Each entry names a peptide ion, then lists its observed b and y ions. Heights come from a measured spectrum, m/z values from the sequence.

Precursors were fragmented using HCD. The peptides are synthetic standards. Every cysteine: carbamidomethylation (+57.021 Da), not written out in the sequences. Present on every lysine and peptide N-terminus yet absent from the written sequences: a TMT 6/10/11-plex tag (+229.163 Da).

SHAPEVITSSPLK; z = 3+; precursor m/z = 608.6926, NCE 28
425.735 = 999 = b6(2+)
586.413 = 569 = y3
482.277 = 380 = b7(2+)
376.200 = 340 = b5(2+)
293.710 = 320 = y3(2+)
532.801 = 170 = b8(2+)
525.298 = 140 = b3
376.276 = 130 = y1
673.445 = 130 = y4
760.477 = 120 = y5
861.524 = 120 = y6
337.226 = 80 = y4(2+)
489.360 = 70 = y2
850.462 = 60 = b6
454.261 = 40 = b2
963.546 = 40 = b7
576.317 = 30 = b9(2+)
751.394 = 30 = b5
311.679 = 20 = b4(2+)
974.608 = 20 = y7
263.153 = 10 = b3(2+)
431.266 = 10 = y6(2+)
619.833 = 10 = b10(2+)

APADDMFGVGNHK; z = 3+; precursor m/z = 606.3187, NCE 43
699.351 = 999 = b5
376.276 = 629 = y1
301.207 = 470 = b1
830.392 = 300 = b6
584.324 = 270 = b4
257.171 = 240 = y2(2+)
513.335 = 240 = y2
684.399 = 190 = y4
469.297 = 110 = b3
627.378 = 100 = y3
1034.481 = 90 = b8
840.489 = 80 = y6
342.703 = 60 = y4(2+)
977.460 = 50 = b7
314.192 = 30 = y3(2+)
392.237 = 20 = y5(2+)
398.260 = 20 = b2
420.748 = 20 = y6(2+)
783.467 = 20 = y5
987.557 = 20 = y7

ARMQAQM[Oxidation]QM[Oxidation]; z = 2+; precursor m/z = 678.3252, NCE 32
595.802 = 999 = b8(2+)
915.503 = 786 = b6
458.255 = 533 = b6(2+)
166.053 = 506 = y1
531.773 = 453 = b7(2+)
1062.539 = 320 = b7
787.445 = 293 = b5
294.112 = 280 = y2
441.147 = 186 = y3
716.407 = 186 = b4
457.308 = 160 = b2
394.226 = 133 = b5(2+)

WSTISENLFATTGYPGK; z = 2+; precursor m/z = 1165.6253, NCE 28
530.350 = 999 = y3
717.413 = 200 = b4
1023.567 = 200 = y8
1160.615 = 200 = b8
952.530 = 190 = y7
750.435 = 180 = y5
1170.636 = 180 = y9
1307.683 = 160 = b9
933.488 = 150 = b6
416.250 = 130 = b1
851.482 = 120 = y6
1378.720 = 120 = b10
1047.531 = 110 = b7
604.329 = 100 = b3
804.445 = 100 = b5
1800.901 = 100 = b14
376.276 = 80 = y1
503.282 = 80 = b2
693.413 = 80 = y4
1479.768 = 80 = b11
1613.837 = 70 = y13
1397.763 = 60 = y11
1283.720 = 50 = y10
1637.837 = 40 = b13
1526.805 = 30 = y12
1580.816 = 30 = b12
1915.001 = 30 = y16

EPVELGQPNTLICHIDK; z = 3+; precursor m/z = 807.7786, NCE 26
982.541 = 999 = b7
720.398 = 669 = y10(2+)
901.476 = 649 = y5
359.213 = 619 = b1
491.303 = 619 = y2
983.535 = 529 = y15(2+)
604.387 = 500 = y3
741.446 = 460 = y4
451.242 = 450 = y5(2+)
376.276 = 410 = y1
371.226 = 350 = y4(2+)
684.377 = 310 = b4
1014.560 = 290 = y6
507.784 = 220 = y6(2+)
797.461 = 200 = b5
1032.062 = 190 = y16(2+)
854.482 = 170 = b6
909.474 = 140 = b14(2+)
966.017 = 120 = b15(2+)
555.334 = 110 = b3
564.326 = 110 = y7(2+)
1023.530 = 100 = b16(2+)
1439.788 = 100 = y10
614.850 = 90 = y8(2+)
1127.644 = 80 = y7
812.938 = 70 = y12(2+)
869.480 = 60 = y13(2+)
1407.768 = 60 = b11
1520.852 = 60 = b12
1193.636 = 40 = b9
1228.692 = 40 = y8
1294.684 = 40 = b10
934.001 = 30 = y14(2+)
1680.883 = 30 = b13
784.427 = 20 = y11(2+)
1342.735 = 20 = y9
456.266 = 10 = b2

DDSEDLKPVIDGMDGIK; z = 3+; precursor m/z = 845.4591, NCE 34
376.276 = 999 = y1
843.454 = 539 = b11(2+)
631.337 = 519 = b7(2+)
546.381 = 440 = y3
791.326 = 380 = b5
849.470 = 370 = y6
872.526 = 250 = y12(2+)
460.224 = 200 = b2
994.998 = 190 = b14(2+)
1273.702 = 190 = y10
729.398 = 170 = b9(2+)
785.940 = 150 = b10(2+)
964.497 = 110 = y7
345.197 = 90 = b1
661.408 = 90 = y4
1038.077 = 80 = y15(2+)
1023.509 = 60 = b15(2+)
1077.581 = 60 = y8
489.360 = 50 = y2
676.299 = 50 = b4
679.864 = 50 = b8(2+)
904.410 = 50 = b6
1261.668 = 50 = b7
815.984 = 40 = y11(2+)